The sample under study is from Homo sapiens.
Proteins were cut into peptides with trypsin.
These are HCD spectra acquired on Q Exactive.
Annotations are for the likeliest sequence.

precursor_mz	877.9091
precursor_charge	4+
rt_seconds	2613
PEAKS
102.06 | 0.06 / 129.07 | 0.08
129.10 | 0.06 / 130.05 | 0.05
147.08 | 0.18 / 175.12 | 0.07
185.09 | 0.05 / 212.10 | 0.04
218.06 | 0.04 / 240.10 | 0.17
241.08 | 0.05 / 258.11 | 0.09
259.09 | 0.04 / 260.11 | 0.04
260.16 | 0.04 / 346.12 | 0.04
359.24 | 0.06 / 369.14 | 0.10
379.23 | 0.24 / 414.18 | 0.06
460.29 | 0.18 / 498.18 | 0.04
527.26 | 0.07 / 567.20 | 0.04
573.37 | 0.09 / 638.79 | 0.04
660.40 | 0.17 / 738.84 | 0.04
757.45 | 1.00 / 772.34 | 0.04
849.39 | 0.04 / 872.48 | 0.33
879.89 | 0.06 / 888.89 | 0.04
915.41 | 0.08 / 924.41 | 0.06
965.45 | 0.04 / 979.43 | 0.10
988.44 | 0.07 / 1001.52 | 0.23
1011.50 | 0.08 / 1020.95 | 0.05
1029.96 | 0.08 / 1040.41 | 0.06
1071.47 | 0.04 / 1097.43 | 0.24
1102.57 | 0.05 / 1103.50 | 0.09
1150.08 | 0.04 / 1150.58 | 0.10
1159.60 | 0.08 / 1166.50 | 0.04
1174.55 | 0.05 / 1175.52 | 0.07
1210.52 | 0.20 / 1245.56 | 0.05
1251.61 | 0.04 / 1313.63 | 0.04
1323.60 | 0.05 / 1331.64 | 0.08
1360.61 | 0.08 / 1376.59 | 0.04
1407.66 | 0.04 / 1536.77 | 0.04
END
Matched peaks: {"175.12": "y1 +R", "359.24": "y3 +AL", "460.29": "y4 +T", "573.37": "y5 +L", "660.40": "y6 +S", "757.45": "y7 +P", "379.23": "y7(2+)", "872.48": "y8 +D", "1001.52": "y9 +E", "1102.57": "y10 +T", "1159.60": "y11 +G", "1331.64": "y13 +GD", "258.11": "b2 +EQ", "888.89": "b16(2+)", "924.41": "b17(2+) +A", "988.44": "b18(2+) +Q", "1175.52": "b22(2+)", "1376.59": "b26(2+)", "1313.63": "y13-H2O", "240.10": "b2-H2O", "241.08": "b2-NH3", "369.14": "b3-H2O", "498.18": "b4-H2O", "879.89": "b16-H2O(2+)", "915.41": "b17-H2O(2+)", "1029.96": "b19-H2O(2+)", "1166.50": "b22-H2O(2+)", "102.06": "a1", "185.09": "internal SP", "259.09": "internal EE", "346.12": "internal EES"}
Assignment: EQEESLGSPVHHSPFDAQTTGDGTEDPSLTALR
Est. probability: 0.90
Modifications: none
Error: +1.3 ppm
Matched intensity: 63%
Bonds covered: 15 of 32
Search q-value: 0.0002
Source protein: Palmdelphin (PALMD, Q9NP74)
Observed mass: 3507.607 Da
Stretches of unproven order: E1-Q2, E3-D16, G21-D22, A31-L32